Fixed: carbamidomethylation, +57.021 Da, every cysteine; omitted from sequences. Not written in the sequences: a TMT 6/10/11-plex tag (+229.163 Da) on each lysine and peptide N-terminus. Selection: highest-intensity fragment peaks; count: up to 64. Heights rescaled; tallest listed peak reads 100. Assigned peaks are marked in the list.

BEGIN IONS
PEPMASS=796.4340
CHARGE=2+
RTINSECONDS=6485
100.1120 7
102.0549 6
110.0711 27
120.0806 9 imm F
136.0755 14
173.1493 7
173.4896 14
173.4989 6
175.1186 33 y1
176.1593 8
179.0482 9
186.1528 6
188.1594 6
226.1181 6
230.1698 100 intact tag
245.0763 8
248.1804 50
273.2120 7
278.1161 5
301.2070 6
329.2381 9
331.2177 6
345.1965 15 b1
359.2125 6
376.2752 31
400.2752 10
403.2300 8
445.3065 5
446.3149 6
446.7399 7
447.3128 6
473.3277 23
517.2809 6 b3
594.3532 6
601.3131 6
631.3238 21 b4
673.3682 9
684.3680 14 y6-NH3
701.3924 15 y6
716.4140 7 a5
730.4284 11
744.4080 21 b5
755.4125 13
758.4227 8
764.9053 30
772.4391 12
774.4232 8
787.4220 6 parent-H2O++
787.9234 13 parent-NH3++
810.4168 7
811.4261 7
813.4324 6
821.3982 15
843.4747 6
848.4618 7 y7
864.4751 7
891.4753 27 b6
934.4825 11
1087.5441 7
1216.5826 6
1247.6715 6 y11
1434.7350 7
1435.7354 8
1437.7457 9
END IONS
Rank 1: DTANLFPQTSLR
Confidence: very high
Modified residues: only the fixed ones
Calculated mass: 1590.8569 Da
Error: -2.1 ppm
Intensity explained: 37%
Bonds covered: 6 of 11
Observed mass: 1590.853 Da
Order not shown by the fragments: T2-A3, P7-L11

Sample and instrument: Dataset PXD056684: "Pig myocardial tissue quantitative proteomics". Species of origin: Sus scrofa domesticus. The proteins underwent trypsin digestion. The mass spectrometer used was Orbitrap Fusion, with HCD as the fragmentation method.